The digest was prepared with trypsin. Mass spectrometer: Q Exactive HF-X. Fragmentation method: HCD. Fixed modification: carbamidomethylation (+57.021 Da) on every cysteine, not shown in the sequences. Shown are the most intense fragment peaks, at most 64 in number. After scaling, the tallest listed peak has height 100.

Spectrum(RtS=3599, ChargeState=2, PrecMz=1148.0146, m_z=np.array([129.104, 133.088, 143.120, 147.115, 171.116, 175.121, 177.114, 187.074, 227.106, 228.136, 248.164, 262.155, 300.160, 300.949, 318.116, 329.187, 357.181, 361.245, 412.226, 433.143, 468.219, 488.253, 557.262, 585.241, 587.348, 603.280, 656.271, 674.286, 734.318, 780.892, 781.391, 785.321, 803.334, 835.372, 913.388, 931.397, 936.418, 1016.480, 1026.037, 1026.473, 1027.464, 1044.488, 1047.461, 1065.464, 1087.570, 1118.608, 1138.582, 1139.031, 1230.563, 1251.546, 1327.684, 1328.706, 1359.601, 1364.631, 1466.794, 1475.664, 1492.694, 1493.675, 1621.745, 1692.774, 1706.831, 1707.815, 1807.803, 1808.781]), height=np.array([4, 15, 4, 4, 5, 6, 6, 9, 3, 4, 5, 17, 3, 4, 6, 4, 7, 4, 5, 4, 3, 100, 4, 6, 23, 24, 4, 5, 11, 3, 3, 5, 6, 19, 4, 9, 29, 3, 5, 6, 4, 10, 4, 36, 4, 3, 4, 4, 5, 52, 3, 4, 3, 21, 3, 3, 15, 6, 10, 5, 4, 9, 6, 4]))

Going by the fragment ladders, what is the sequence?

The precursor ion at m/z 1148.0146 carries charge 2+, so its neutral mass is 2294.015 Da.

y ladder, starting at 19.018 for water plus a proton, read from the C-terminus:
y1 175.121: +156.103 = R
y2 262.155: +87.034 = S
y4 488.253: +226.098 = a gap that fits E + P (order open)
y5 603.280: +115.027 = D
y6 734.318: +131.038 = M
y7 835.372: +101.054 = T
y8 936.418: +101.046 = T
y9 1065.464: +129.046 = E
y10 1251.546: +186.082 = W
y11 1364.631: +113.085 = L/I
y12 1492.694: +128.063 = Q
y13 1621.745: +129.051 = E
y14 1692.774: +71.029 = A
y15 1807.803: +115.029 = D
Final y -> MH+: 487.22 = an unread stretch

b series | from N-terminus | start H+ (1.007):
b2 171.116: +170.109 = a gap that fits A + V, or G + L/I (order open)
b3 228.136: +57.020 = G
b4 357.181: +129.045 = E
b? 674.286: +317.105 = a gap that fits M + W (order open)
b? 803.334: +129.048 = E
b? 931.397: +128.063 = Q
b? 1044.488: +113.091 = L/I
b? 1230.563: +186.075 = W
b? 1359.601: +129.038 = E

Joining the ladders at b 357.181 and y 1807.803: 131.05 = M

These singly charged ions give only part of the sequence: {170.109}GEMDAEQLWETTMD{226.098}SR. I and L are not distinguished.

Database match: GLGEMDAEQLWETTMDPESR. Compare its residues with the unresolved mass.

170.109 = GL (calculated 170.106)
226.098 = PE (calculated 226.095)
The peptide's calculated mass is 2293.983 Da.

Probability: 0.99
Identified fragments:
y4	488.253
y10	1251.546
y9	1065.464
y8	936.418
y5	603.280
y11	1364.631
y7	835.372
y2	262.155
y12	1492.694
y6	734.318
y13	1621.745
b10	1044.488
b9	931.397
internal GE	187.074
b4	357.181
b10-H2O	1026.473
b6-H2O	585.241
y15	1807.803
internal GEM	318.116
y1	175.121
b8	803.334
b8-H2O	785.321
y14	1692.774
b11	1230.563
b2	171.116
b7	674.286
b9-H2O	913.388
y9-H2O	1047.461
internal GEMD	433.143
a2	143.120
b3	228.136
a4	329.187
internal PE	227.106
y12-NH3	1475.664
b12	1359.601
internal LGE	300.160
a10	1016.480